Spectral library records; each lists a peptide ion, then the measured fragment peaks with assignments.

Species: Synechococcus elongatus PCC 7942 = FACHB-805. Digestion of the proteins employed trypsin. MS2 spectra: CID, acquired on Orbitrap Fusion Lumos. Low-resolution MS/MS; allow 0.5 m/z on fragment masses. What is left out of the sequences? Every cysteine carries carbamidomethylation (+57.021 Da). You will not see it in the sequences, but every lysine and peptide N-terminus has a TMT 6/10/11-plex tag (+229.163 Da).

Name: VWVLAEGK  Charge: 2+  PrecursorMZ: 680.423
230.05 = 45 / 301.14 = 21 /
329.22 = 45 = b1 / 373.06 = 25 /
376.28 = 30 = y1 / 401.19 = 35 /
433.26 = 100 = y2 / 489.34 = 43 /
515.23 = 57 = b2 / 562.39 = 55 = y3 /
566.20 = 16 / 580.33 = 17 /
586.42 = 19 = a3 / 590.41 = 18 /
613.49 = 21 / 614.39 = 60 = b3 /
615.35 = 28 / 619.35 = 14 /
628.46 = 13 / 633.36 = 67 = y4 /
634.40 = 22 = y4 iso1 / 636.36 = 13 /
642.80 = 14 / 647.21 = 56 /
648.04 = 26 / 649.16 = 16 /
650.19 = 19 / 652.42 = 15 /
657.14 = 16 / 659.58 = 15 /
661.56 = 37 / 662.41 = 78 /
663.42 = 30 / 664.45 = 18 /
665.65 = 14 / 668.71 = 22 /
669.55 = 16 / 670.66 = 82 /
671.49 = 87 = precursor-H2O++ / 724.31 = 16 /
727.45 = 57 = b4 / 728.50 = 14 /
746.51 = 98 = y5 / 747.44 = 18 = y5 iso1 /
798.57 = 35 = b5 / 803.09 = 68 /
830.75 = 27 / 845.61 = 52 = y6 /
846.46 = 17 = y6 iso1 / 869.69 = 26 /
870.49 = 13 / 871.51 = 16 /
927.54 = 46 = b6 / 940.75 = 14 /
941.69 = 14 / 942.72 = 14 /
1031.63 = 84 = y7 / 1032.56 = 34 = y7 iso1 /
1200.79 = 13 / 1201.65 = 50 /
1202.67 = 48 / 1203.76 = 30 /
1204.66 = 16 / 1205.65 = 18
Confidence in the match: 99%

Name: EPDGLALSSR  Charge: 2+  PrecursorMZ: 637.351
230.15 = 17 / 331.27 = 18 = a1 or y3-H2O /
332.26 = 5 / 359.25 = 51 = b1 /
360.29 = 8 = b1 iso1 / 376.30 = 8 /
406.81 = 4 / 473.38 = 4 /
490.37 = 5 / 506.40 = 4 /
507.41 = 4 / 533.44 = 5 = y5 /
539.46 = 5 / 570.22 = 7 /
571.35 = 90 = b3 / 572.39 = 22 = b3 iso1 /
573.41 = 5 / 580.11 = 7 /
587.13 = 6 / 592.45 = 5 /
593.44 = 4 / 604.63 = 6 /
605.63 = 5 / 606.60 = 6 /
608.49 = 6 / 609.49 = 4 /
614.71 = 6 / 615.39 = 4 /
616.12 = 7 / 616.95 = 5 /
617.81 = 4 / 618.50 = 9 /
619.38 = 15 / 620.37 = 16 /
621.45 = 10 / 622.34 = 5 /
623.12 = 6 / 626.68 = 4 /
627.66 = 16 / 628.62 = 46 = precursor-H2O++ /
629.41 = 9 / 630.38 = 5 /
685.53 = 4 = y7-H2O / 686.42 = 7 = y7-NH3 /
703.49 = 100 = y7 / 704.47 = 31 = y7 iso1 /
705.49 = 8 / 741.51 = 10 = b5 /
812.50 = 14 = b6 / 813.50 = 8 = b6 iso1 /
915.53 = 65 = y9 / 916.57 = 31 = y9 iso1 /
917.53 = 8 / 925.58 = 9 = b7 /
926.65 = 5 = b7 iso1 / 944.54 = 5 /
985.44 = 6 / 1012.51 = 5 = b8 /
1099.64 = 5 = b9 / 1101.69 = 5 /
1116.64 = 12 / 1117.61 = 13 /
1118.64 = 16 / 1119.64 = 8
Confidence in the match: 99%

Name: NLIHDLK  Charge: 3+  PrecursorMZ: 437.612
158.06 = 5 / 175.08 = 19 /
230.15 = 11 / 253.12 = 6 /
301.22 = 6 / 302.30 = 5 /
327.49 = 7 / 332.41 = 6 /
340.36 = 11 / 344.36 = 4 = b1 /
354.21 = 54 = b4++ / 371.31 = 74 = y4++ /
376.28 = 58 = y1 / 380.32 = 10 /
392.41 = 5 / 402.38 = 5 /
403.38 = 5 / 406.47 = 6 /
407.49 = 8 / 411.86 = 98 = b5++ /
412.89 = 5 / 415.55 = 8 /
416.41 = 17 / 419.31 = 10 /
420.35 = 10 / 423.77 = 9 /
428.05 = 16 = y5++ / 429.24 = 23 = a2 /
430.98 = 10 / 431.76 = 20 = precursor-H2O+++ /
454.52 = 6 / 457.33 = 25 = b2 /
458.31 = 7 = b2 iso1 / 468.47 = 15 = b6++ /
488.72 = 6 / 489.42 = 64 = y2 /
490.43 = 8 = y2 iso1 / 542.60 = 5 /
569.53 = 8 / 570.43 = 100 = b3 /
571.41 = 21 = b3 iso1 / 575.35 = 6 /
576.55 = 4 / 577.62 = 8 /
578.80 = 5 / 585.45 = 7 /
586.45 = 6 / 587.52 = 5 /
588.45 = 19 / 589.47 = 5 /
603.40 = 5 / 604.41 = 85 = y3 /
605.50 = 18 = y3 iso1 / 646.56 = 6 /
698.56 = 7 / 701.51 = 21 /
702.57 = 5 / 715.47 = 6 /
716.45 = 5 / 717.54 = 10 /
718.46 = 19 / 719.44 = 12 /
720.56 = 7 / 741.52 = 9 = y4
Confidence in the match: 99%